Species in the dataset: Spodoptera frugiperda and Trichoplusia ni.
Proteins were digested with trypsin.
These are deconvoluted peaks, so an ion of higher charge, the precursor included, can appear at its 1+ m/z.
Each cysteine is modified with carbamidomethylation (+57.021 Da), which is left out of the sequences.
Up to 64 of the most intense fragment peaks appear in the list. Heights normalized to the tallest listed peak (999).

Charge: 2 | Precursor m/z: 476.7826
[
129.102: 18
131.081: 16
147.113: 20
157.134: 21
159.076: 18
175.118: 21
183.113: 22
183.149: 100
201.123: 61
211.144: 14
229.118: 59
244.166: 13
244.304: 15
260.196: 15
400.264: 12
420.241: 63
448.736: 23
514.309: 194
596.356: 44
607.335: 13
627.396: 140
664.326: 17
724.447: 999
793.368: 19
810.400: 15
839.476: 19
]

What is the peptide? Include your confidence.
1. LDPINRPK | secure

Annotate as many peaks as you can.
| m/z | ion |
|---|---|
| 129.102 | y1-H2O |
| 147.113 | y1 |
| 183.149 | PI-CO internal |
| 201.123 | a2 |
| 211.144 | PI internal |
| 229.118 | b2 |
| 244.166 | y2 |
| 400.264 | y3 |
| 420.241 | y7++ |
| 514.309 | y4 |
| 627.396 | y5 |
| 724.447 | y6 |
| 839.476 | y7 |

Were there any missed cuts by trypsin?
No, none.

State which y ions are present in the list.
y1, y2, y3, y4, y5, y6 and y7.

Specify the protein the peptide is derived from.
Uncharacterized protein LOC113505527 isoform X1 (LOC113505527, A0A7E5WTF1, Trichoplusia ni), residues 164 to 171.